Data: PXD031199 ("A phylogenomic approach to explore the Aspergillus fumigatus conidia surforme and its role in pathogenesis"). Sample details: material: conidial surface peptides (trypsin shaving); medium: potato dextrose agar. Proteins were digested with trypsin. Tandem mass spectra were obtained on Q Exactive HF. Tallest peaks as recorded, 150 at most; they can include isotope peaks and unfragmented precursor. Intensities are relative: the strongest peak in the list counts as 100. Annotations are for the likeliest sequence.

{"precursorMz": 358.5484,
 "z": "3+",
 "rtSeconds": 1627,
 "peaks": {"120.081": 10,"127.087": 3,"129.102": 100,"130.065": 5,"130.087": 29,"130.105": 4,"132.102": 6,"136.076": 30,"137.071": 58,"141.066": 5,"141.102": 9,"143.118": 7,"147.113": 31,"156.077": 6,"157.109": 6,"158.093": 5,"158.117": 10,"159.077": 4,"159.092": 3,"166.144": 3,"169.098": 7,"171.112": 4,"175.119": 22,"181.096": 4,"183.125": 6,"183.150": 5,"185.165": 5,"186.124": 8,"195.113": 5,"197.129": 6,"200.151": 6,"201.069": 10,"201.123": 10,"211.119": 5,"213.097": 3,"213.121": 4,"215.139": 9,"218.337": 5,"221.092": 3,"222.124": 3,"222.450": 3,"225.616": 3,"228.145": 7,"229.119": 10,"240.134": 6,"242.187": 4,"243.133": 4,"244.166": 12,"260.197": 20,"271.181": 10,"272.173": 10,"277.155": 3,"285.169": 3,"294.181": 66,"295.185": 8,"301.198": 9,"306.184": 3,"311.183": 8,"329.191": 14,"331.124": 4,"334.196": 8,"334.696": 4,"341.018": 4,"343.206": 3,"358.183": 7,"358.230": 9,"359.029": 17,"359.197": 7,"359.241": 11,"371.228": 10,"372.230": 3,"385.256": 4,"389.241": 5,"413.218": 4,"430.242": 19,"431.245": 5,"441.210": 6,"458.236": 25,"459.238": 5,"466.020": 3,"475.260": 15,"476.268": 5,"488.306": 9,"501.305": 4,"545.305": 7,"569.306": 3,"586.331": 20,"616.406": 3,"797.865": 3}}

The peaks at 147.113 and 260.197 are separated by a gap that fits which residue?
The gap is 113.084, which matches leucine or isoleucine (L/I), residue mass 113.084.

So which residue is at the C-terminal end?
Lysine, symbol K.

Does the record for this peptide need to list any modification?
No, none to report.

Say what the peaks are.
- y1, 147.113
- y2, 260.197
- y3, 389.241
- y4, 488.306
- y5, 616.406
- b2, 228.145
- b3, 329.191
- b4, 458.236
- b5, 586.331
- b6²⁺, 343.206
- y1-H2O, 129.102
- y1-NH3, 130.087
- y2-H2O, 242.187
- y3-H2O, 371.228
- b2-NH3, 211.119
- b3-H2O, 311.183
- b4-NH3, 441.210
- b5-NH3, 569.306
- b6-H2O²⁺, 334.196
- a2, 200.151
- a3, 301.198
- a4, 430.242
- y1-H2O iso1, 130.105
- b6-H2O²⁺ iso1, 334.696
- y3-H2O iso1, 372.230
- a4 iso1, 431.245
- b4 iso1, 459.238

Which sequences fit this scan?
RATEKVELK (prob. 99%)

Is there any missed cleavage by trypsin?
2 (after R1 and K5).

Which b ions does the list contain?
b2, b3, b4, b5 and b6.

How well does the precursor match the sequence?
Referenced to the computed m/z of 358.5486, the error is -0.6 ppm.

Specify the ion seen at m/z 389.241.
Peak at m/z 389.241, assigned y3: the last 3 residues (ELK), charge 1+.